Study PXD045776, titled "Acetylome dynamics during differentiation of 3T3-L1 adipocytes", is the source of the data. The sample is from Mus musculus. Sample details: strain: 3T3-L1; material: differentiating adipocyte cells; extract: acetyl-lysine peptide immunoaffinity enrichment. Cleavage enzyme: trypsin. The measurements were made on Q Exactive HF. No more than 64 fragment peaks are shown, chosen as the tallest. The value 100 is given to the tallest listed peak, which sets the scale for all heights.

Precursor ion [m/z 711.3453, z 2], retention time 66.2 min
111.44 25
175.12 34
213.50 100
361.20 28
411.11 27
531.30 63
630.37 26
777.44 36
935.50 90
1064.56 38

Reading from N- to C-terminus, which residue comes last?
Arginine, written R.

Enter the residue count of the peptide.
A total of 11 residues.

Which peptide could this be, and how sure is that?
DNQEGTFVK[Acetyl]WR 0.99

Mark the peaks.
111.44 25 ?
175.12 34 y1
213.50 100 ?
361.20 28 y2
411.11 27 ?
531.30 63 y3
630.37 26 y4
777.44 36 y5
935.50 90 y7
1064.56 38 y8

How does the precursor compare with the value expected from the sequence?
Expected m/z 711.3440; deviation +1.8 ppm.